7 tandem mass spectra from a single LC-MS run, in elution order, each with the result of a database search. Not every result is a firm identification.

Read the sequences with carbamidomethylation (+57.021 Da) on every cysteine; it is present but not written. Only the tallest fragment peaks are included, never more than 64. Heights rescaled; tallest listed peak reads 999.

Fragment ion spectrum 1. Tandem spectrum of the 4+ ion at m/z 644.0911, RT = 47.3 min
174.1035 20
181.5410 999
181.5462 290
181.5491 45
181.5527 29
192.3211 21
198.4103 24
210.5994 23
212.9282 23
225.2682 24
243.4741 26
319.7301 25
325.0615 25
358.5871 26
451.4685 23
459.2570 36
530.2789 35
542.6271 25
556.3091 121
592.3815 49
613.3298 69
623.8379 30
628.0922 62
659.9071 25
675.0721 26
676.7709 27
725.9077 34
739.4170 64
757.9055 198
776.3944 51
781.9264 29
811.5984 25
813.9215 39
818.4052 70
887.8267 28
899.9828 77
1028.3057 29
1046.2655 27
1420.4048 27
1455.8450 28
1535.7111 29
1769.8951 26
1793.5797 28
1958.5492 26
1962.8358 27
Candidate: EKFENLGIQPPKGVLM[Oxidation]YGPPGTGK - highly likely, 90%
Chemical formula: C117H185N29O34S; Calculated monoisotopic mass: 2572.3359 Da; Mass error: -0.3 ppm; Cleavages seen: 6 of 23; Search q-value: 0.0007; Precursor neutral mass: 2572.335 Da
Peak assignments:
m/z 757.9055: y15++
m/z 556.3091: y6
m/z 818.4052: b7
m/z 613.3298: y7
m/z 628.0922: precursor-CH4SO++++
m/z 776.3944: y8
m/z 459.2570: y5
m/z 530.2789: b9++
m/z 725.9077: y15-CH4SO++

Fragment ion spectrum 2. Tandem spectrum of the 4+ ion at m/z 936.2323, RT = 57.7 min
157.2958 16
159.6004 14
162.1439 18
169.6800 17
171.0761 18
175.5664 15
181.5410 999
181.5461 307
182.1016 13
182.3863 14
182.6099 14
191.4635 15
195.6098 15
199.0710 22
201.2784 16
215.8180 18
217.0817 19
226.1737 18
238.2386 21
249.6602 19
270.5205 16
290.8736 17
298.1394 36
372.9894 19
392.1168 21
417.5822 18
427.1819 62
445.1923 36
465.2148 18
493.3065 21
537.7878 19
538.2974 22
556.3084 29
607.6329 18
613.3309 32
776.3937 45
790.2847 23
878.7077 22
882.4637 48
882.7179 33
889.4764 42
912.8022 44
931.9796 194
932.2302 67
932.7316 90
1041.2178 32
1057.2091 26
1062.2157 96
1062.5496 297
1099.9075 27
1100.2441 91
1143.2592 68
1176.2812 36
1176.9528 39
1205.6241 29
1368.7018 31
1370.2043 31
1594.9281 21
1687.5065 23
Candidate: ESVELPLTHPEYYEEM[Oxidation]GIKPPKGVILYGPPGTGK - about even, 60%
Precursor neutral mass: 3740.900 Da
Peak assignments:
m/z 1062.5496: y29+++ isotope
m/z 931.9796: precursor-NH3++++
m/z 1062.2157: y29+++
m/z 1100.2441: y30+++ isotope
m/z 932.2302: precursor-NH3++++ isotope
m/z 427.1819: b4-H2O
m/z 776.3937: y8
m/z 912.8022: y25+++
m/z 889.4764: y9
m/z 445.1923: b4
m/z 298.1394: b3-H2O
m/z 613.3309: y7
m/z 1368.7018: y25++
m/z 556.3084: y6
m/z 1099.9075: y30+++
m/z 199.0710: b2-H2O
m/z 538.2974: y6-H2O
m/z 217.0817: b2

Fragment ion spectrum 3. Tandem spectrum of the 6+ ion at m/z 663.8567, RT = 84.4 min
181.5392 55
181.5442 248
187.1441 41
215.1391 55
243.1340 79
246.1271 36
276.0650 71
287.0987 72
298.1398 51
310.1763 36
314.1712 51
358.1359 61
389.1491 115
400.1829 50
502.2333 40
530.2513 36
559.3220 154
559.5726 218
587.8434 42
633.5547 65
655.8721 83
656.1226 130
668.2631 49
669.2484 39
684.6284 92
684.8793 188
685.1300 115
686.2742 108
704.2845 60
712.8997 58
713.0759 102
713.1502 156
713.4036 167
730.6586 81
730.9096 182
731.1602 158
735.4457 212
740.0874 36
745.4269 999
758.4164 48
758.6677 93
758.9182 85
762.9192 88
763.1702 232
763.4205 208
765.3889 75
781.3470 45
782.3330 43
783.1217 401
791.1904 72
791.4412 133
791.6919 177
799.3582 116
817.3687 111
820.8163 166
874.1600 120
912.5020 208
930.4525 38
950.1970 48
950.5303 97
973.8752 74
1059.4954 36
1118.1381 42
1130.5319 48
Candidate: DGNASGTTLLEALDCILPPTRPTDKPLRLPLQDVYK - highly likely, 90%
Chemical formula: C175H289N47O56S; Calculated monoisotopic mass: 3977.0932 Da; Mass error: +0.8 ppm; Cleavages seen: 15 of 35; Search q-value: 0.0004; Precursor neutral mass: 3977.097 Da
Peak assignments:
m/z 745.4269: y19+++
m/z 783.1217: y20+++
m/z 735.4457: y12++
m/z 912.5020: y23+++
m/z 820.8163: y21+++
m/z 874.1600: y22+++
m/z 799.3582: b9-H2O
m/z 389.1491: int. LDC
m/z 817.3687: b9
m/z 686.2742: b8-H2O
m/z 713.0759: y18+++
m/z 950.5303: y24+++ isotope
m/z 243.1340: int. LE
m/z 973.8752: y25+++
m/z 287.0987: b3
m/z 276.0650: int. DC
m/z 358.1359: b4
m/z 704.2845: b8
m/z 215.1391: int. TL
m/z 314.1712: int. LEA
m/z 950.1970: y24+++
m/z 1130.5319: b12
m/z 187.1441: int. TL-CO
m/z 502.2333: int. LDCI
m/z 930.4525: b10
m/z 310.1763: y2
m/z 1059.4954: b11

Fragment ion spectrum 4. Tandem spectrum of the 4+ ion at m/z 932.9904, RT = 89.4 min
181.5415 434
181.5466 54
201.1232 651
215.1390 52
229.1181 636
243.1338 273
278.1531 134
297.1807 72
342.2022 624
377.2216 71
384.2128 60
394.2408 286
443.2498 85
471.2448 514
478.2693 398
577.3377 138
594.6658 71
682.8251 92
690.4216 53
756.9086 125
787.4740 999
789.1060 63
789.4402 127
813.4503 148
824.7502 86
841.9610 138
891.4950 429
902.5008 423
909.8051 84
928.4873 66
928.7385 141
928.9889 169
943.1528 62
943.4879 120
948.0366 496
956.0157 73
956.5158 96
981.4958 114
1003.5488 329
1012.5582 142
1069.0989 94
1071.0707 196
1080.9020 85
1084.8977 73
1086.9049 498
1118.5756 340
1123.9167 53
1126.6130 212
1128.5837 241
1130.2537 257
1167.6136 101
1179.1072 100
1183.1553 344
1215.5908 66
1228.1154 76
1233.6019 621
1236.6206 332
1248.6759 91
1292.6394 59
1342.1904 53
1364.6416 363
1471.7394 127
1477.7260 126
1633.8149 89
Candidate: DLLEPGCSVLLNHKVHAVIGVLMDDTDPLVTVMK - highly likely, 90%
Chemical formula: C164H274N42O50S3; Calculated monoisotopic mass: 3727.9351 Da; Mass error: -0.7 ppm; Cleavages seen: 16 of 33; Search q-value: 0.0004; Precursor neutral mass: 3727.932 Da
Peak assignments:
m/z 787.4740: y7
m/z 201.1232: a2
m/z 229.1181: b2
m/z 342.2022: b3
m/z 1233.6019: y11
m/z 471.2448: b4
m/z 1086.9049: y30+++
m/z 902.5008: y8
m/z 478.2693: y4
m/z 1364.6416: y12
m/z 1183.1553: b22++
m/z 1118.5756: y10
m/z 1003.5488: y9
m/z 394.2408: y7++
m/z 243.1338: int. LE
m/z 1126.6130: b21++
m/z 928.9889: precursor-NH3++++ isotope
m/z 928.7385: precursor-NH3++++
m/z 577.3377: y5
m/z 278.1531: y2
m/z 789.4402: b22+++ isotope
m/z 1471.7394: b27++
m/z 1477.7260: y13
m/z 943.4879: b26+++ isotope
m/z 981.4958: b27+++
m/z 1167.6136: y32+++
m/z 682.8251: y12++
m/z 1248.6759: b23++
m/z 1633.8149: y15
m/z 443.2498: a4
m/z 377.2216: y3
m/z 928.4873: precursor-H2O++++
m/z 1215.5908: y11-H2O
m/z 789.1060: b22+++
m/z 943.1528: b26+++
m/z 690.4216: y6
m/z 215.1390: int. LE-CO

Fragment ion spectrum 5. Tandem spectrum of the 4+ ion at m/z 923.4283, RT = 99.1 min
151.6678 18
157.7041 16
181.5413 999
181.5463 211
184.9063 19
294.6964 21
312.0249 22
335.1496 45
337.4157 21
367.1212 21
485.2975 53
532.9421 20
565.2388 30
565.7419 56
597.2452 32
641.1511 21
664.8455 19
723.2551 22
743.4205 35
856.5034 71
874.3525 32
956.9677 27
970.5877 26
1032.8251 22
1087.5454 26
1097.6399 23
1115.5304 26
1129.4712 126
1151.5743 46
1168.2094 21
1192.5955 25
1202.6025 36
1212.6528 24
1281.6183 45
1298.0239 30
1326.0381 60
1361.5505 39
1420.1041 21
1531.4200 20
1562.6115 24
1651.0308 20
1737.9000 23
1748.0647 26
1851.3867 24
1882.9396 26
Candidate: RPYGVGLLIAGYDDMGPHIFQTCPSANYFDCR - highly likely, 90%
Chemical formula: C164H240N44O48S3; Calculated monoisotopic mass: 3689.6854 Da; Mass error: -0.3 ppm; Cleavages seen: 10 of 31; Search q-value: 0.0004; Precursor neutral mass: 3689.684 Da
Peak assignments:
m/z 1129.4712: y9
m/z 856.5034: b8
m/z 1326.0381: y22++
m/z 485.2975: b9++
m/z 1281.6183: b23++
m/z 335.1496: y2
m/z 1361.5505: y23++
m/z 743.4205: b7
m/z 874.3525: y6
m/z 597.2452: y4
m/z 565.2388: y9++
m/z 956.9677: b18++
m/z 1192.5955: b22-H2O++
m/z 1097.6399: b11

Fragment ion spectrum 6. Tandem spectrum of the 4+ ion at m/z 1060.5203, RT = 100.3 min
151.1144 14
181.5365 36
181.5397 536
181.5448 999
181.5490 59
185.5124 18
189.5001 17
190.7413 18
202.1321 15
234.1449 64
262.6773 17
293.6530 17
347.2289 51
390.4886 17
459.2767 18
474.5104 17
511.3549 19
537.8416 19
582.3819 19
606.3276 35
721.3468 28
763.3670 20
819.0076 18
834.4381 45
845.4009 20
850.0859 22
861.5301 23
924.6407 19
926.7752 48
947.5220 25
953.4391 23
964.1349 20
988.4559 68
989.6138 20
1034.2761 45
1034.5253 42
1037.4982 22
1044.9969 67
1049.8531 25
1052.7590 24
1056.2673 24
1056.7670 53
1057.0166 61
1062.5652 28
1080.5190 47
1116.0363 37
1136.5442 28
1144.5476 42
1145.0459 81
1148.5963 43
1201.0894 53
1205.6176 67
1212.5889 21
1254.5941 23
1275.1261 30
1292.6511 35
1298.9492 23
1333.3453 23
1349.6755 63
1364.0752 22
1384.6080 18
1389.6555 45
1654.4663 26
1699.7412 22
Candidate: FRPDMEEEEAKNLVSEAIAAGIFNDLGSGSNIDLCVISK - highly likely, 90%
Chemical formula: C182H292N48O64S2; Calculated monoisotopic mass: 4238.0511 Da; Mass error: +0.2 ppm; Cleavages seen: 16 of 38; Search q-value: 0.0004; Precursor neutral mass: 4238.052 Da
Peak assignments:
m/z 1145.0459: b21++ isotope
m/z 988.4559: b17++
m/z 1044.9969: b18++
m/z 1205.6176: y11
m/z 234.1449: y2
m/z 1349.6755: y13
m/z 1201.0894: b22++
m/z 347.2289: y3
m/z 1080.5190: b19++
m/z 834.4381: y7
m/z 1148.5963: y10
m/z 1144.5476: b21++
m/z 1116.0363: b20++
m/z 1292.6511: y12
m/z 606.3276: y5
m/z 947.5220: y8
m/z 1056.2673: precursor-NH3++++
m/z 850.0859: b23+++
m/z 964.1349: b26+++
m/z 763.3670: b21+++

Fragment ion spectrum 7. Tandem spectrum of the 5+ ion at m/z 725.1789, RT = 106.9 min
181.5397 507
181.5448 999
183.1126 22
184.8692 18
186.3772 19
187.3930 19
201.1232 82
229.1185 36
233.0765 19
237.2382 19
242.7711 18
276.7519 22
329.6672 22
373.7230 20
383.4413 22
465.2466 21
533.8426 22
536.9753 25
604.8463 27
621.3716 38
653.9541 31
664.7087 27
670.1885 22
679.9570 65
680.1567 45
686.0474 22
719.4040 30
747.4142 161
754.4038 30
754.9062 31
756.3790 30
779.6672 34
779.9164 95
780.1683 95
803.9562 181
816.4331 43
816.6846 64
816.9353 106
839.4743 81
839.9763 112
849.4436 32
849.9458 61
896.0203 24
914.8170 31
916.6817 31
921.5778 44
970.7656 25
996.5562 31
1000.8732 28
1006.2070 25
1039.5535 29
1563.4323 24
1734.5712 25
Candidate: EVMFTEEDVKFYLAELALGLDHLHSLGIIYR - about even, 60%
Precursor neutral mass: 3620.858 Da
Peak assignments:
m/z 803.9562: y14++
m/z 747.4142: y13++
m/z 839.9763: y15++ isotope
m/z 201.1232: a2
m/z 839.4743: y15++
m/z 621.3716: y5
m/z 229.1185: b2
m/z 604.8463: y10++
m/z 896.0203: y16++

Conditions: The origin of the sample is Homo sapiens. Sample conditions: strain: HCT116; material: cells; genotype: RPN11 biotin-TEV tagged knock-in; treatment: in situ SDA UV crosslinking. The protease used was trypsin. Analysis was carried out on Orbitrap Eclipse.